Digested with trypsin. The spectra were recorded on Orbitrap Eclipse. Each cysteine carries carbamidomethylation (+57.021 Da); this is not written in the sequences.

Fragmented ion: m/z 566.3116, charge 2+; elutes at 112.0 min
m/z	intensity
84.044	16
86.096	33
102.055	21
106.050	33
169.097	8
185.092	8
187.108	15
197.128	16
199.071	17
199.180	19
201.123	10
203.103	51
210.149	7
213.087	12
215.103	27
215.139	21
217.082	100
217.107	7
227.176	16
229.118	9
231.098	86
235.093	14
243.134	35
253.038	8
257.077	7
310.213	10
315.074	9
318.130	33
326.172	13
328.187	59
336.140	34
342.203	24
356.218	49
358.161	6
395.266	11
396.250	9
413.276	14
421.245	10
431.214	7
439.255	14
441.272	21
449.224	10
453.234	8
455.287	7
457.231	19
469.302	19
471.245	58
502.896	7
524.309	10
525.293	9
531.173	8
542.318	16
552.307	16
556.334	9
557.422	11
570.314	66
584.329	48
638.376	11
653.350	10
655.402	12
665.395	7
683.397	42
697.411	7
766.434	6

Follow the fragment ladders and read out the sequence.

Precursor m/z = 566.3116, charge = 2+, neutral mass = 1130.609 Da.

y series, C-terminal end first, starting from the mass of water plus a proton (19.018):
y1 106.050: +87.032 = S
y2 235.093: +129.043 = E
y3 336.140: +101.047 = T
y4 449.224: +113.084 = L/I
Difference between MH+ and the last y ion: 682.39 = an open gap

b fragments, read from the N-terminus, starting with one proton (1.007):
b2 215.103: +214.096 = a gap (could be D + V, in either order)
b3 328.187: +113.084 = L/I
b4 441.272: +113.085 = L/I
b5 570.314: +129.042 = E
b6 683.397: +113.083 = L/I

Together the steps give <gap 214.096>LLELLTES, with each open stretch written as its mass. Leu and Ile weigh the same, so both are written L.

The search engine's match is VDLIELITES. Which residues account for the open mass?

VD accounts for the 214.096 gap (calc. 214.095).
Total: 1130.607 Da calculated, 1130.609 Da from the precursor.

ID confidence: 0.99
Annotated peaks: imm. E-18 84.044, imm. L/I 86.096, imm. E 102.055, y1 106.050, a2 187.108, b2 215.103, y2-18 217.082, y2 235.093, y3-18 318.130, b3 328.187, y3 336.140, int(DLI) 342.203, int(LIE) 356.218, a4 413.276, y4-18 431.214, b4 441.272, y4 449.224, int(LIEL) 469.302, int(DLIE) 471.245, a5 542.318, b5-18 552.307, b5 570.314, a6 655.402, b6 683.397